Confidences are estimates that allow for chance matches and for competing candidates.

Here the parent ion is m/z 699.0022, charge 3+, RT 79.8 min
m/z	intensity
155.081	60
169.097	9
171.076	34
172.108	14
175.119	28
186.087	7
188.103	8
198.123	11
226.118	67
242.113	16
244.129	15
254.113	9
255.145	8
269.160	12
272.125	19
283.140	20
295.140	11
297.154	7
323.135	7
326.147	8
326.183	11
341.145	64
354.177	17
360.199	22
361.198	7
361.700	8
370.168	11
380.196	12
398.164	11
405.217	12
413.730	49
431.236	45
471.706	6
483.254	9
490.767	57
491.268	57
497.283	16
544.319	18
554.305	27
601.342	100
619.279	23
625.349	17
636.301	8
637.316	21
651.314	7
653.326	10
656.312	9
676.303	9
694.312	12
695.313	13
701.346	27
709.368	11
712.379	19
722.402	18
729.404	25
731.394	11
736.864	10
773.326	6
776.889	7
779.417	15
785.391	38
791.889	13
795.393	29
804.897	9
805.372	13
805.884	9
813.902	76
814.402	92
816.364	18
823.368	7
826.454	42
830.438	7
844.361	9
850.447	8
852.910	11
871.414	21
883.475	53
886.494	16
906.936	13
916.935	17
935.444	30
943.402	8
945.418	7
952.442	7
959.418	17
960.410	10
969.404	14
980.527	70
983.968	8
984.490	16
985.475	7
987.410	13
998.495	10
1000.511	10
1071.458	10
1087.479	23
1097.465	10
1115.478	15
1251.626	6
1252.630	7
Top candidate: GSPGADGPAGAPGTPGPQGIAGQR with a sodium ion in place of a proton (+21.982 Da); the site is not settled - 40%; anything else - 60%
Measured neutral mass: 2093.985 Da
Fragment annotation:
ion	m/z
y6+	601.342
y10+	980.527
PGA internal	226.118
y10++	490.767
y10++ iso1	491.268
y9+	883.475
y8++	413.730
y4+	431.236
y8+	826.454
y1+	175.119
y7+	729.404
a14+	1087.479
y3+	360.199
GPQ internal	283.140
y7-NH3+	712.379
y5+	544.319
b3+	242.113
b14+	1115.478
y8-NH3++	405.217
PGPQ internal	380.196
b5+	370.168
y16-NH3++	709.368
b14-H2O+	1097.465
PAGA internal	297.154

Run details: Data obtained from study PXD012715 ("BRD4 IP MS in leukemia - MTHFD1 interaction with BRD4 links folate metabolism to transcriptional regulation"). Species of origin: Homo sapiens. Sample details: strain: MV4-11; material: nuclear extract of leukemia cells; treatment: IgG control pull-down; extract: BRD4 immunopurification, on-bead digest. Cleavage enzyme: trypsin. Note that the data were acquired on Q Exactive with HCD fragmentation.